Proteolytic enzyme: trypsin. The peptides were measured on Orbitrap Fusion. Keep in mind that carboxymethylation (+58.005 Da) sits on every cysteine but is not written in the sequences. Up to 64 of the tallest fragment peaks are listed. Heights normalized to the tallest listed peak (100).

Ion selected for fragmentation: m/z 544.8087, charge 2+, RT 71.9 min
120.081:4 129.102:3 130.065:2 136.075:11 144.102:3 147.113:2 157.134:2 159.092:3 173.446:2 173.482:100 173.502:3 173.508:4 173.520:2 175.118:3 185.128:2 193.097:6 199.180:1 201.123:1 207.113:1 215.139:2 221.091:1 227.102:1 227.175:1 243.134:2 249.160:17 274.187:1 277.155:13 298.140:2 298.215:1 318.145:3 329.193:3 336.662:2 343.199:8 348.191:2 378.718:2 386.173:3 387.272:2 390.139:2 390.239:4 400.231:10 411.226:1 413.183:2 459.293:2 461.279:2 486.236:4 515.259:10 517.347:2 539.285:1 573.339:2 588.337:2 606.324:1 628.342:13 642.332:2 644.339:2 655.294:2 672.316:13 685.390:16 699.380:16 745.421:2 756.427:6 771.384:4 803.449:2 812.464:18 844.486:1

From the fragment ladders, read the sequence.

The precursor ion at m/z 544.8087 carries charge 2+, so its neutral mass is 1087.603 Da.

Reading from the C-terminal end, the y series starts at water plus a proton (19.018):
y1 175.118: +156.100 = R
y3 329.193: +154.075 = possibly G + P
y4 400.231: +71.038 = A
y5 515.259: +115.028 = D
y6 628.342: +113.083 = L/I
y7 699.380: +71.038 = A
y8 812.464: +113.084 = L/I
From the last y ion to the whole peptide (MH+): 276.15 = possibly L/I + Y

b ladder (N-terminus first), start = proton (1.007):
b2 277.155: +276.148 = possibly L/I + Y
b3 390.239: +113.084 = L/I
b4 461.279: +71.040 = A

What the steps support is [276.148]LALDA[154.075]R; they leave the rest open. Read L as L or I.

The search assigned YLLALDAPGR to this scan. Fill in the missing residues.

276.148: YL, 276.147 by calculation
154.075: PG, 154.074 by calculation
Calculated mass 1087.603 Da; observed 1087.603 Da.

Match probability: 99%
Marked peaks:
Imm-Y: 136.075
y1: 175.118
a2: 249.160
b2: 277.155
int. LLA: 298.215
y3: 329.193
b3: 390.239
y4: 400.231
b4: 461.279
y5: 515.259
y6: 628.342
y7: 699.380
y8: 812.464